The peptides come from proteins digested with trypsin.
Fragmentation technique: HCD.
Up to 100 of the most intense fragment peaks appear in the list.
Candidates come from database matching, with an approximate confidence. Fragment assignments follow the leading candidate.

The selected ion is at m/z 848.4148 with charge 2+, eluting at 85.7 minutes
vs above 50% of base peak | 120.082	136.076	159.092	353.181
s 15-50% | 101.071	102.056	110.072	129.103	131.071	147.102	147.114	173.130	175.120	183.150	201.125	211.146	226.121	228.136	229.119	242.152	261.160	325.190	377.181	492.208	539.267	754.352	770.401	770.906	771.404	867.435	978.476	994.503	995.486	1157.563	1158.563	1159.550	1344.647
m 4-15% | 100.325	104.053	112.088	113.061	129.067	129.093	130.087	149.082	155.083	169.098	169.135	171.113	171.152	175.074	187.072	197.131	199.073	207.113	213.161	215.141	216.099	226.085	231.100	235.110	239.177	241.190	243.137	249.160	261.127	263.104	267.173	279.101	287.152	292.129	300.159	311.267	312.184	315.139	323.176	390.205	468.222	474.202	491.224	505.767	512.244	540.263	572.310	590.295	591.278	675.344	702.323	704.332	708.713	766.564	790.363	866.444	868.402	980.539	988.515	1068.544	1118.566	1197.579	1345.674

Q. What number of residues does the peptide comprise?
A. 13 residues in total.

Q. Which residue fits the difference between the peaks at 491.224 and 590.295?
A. The gap is 99.071, which matches valine (V), residue mass 99.068.

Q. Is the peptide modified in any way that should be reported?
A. Yes. Modification entry: cyclisation to pyroglutamate on the N-terminus.

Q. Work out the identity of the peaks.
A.
175.120,y1 +R
377.181,y3 +SD
491.224,y4 +N
590.295,y5 +V
866.444,y7 +LY
994.503,y8 +Q
1157.563,y9 +Y
353.181,b3 +[Gln->pyro-Glu]-QIQ
539.267,b4 +W
702.323,b5 +Y
474.202,y4-NH3
207.113,b2-H2O
197.131,a2
325.190,a3
101.071,Imm-Q
112.088,Imm-R-NH3
136.076,Imm-Y
159.092,Imm-W

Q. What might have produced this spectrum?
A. [Gln->pyro-Glu]-QIQWYQLYVNSDR (confidence 0.99)

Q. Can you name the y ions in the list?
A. y1, y3, y4, y5, y7, y8 and y9.

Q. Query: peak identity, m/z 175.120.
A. What appears at m/z 175.120 is y1, namely the last residue (R), charge 1+.

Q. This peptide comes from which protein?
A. L-lactate dehydrogenase (cytochrome) (CYB2, P00175), residues 327 to 339.